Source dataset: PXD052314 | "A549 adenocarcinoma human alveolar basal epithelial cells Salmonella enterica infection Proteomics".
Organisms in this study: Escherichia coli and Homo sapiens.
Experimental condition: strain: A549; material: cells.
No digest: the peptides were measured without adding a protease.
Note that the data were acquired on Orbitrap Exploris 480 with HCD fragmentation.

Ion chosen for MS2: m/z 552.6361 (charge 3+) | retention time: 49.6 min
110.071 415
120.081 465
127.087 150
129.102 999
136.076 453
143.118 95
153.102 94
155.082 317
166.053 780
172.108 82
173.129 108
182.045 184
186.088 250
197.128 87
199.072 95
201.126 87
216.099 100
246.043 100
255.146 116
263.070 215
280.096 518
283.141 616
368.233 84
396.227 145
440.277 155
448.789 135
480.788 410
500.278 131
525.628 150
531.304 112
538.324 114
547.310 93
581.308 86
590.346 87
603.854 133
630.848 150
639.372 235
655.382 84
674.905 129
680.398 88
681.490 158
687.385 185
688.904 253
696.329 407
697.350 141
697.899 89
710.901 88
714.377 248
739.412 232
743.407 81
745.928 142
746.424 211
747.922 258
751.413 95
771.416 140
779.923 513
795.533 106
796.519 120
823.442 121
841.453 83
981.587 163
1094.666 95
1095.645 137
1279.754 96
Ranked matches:
#1 PGQLNADLRKLAVNM(ox) (confident, 99%)
Molecular formula: C70H122N22O22S
Precursor mass error: +2.4 ppm
Explained intensity: 54%
Bond coverage: 11 of 14
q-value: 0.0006
Neutral mass: 1654.886 Da
Residues whose order the peaks leave open: N5-A6, L8-K10
Ion assignments: 166.05 -> y(1), 283.14 -> b(3), 280.10 -> y(2), 779.92 -> y(14)++, 480.79 -> y(8)++, 696.33 -> b(7), 155.08 -> b(2), 747.92 -> y(14)-CH4SO++, 688.90 -> b(13)++, 186.09 -> int GQ, 639.37 -> b(12)++, 263.07 -> y(2)-NH3, 746.42 -> b(14)++ M+1, 687.39 -> y(12)++, 630.85 -> y(11)++, 127.09 -> a(2), 396.23 -> b(4), 745.93 -> b(14)++, 771.42 -> y(14)-NH3++, 448.79 -> y(8)-CH4SO++, 603.85 -> b(11)++, 255.15 -> a(3), 531.30 -> precursor-CH4SO+++, 216.10 -> y(2)-CH4SO, 751.41 -> y(13)++, 547.31 -> b(10)++, 680.40 -> b(13)-NH3++, 581.31 -> b(6), 368.23 -> a(4), 655.38 -> y(12)-CH4SO++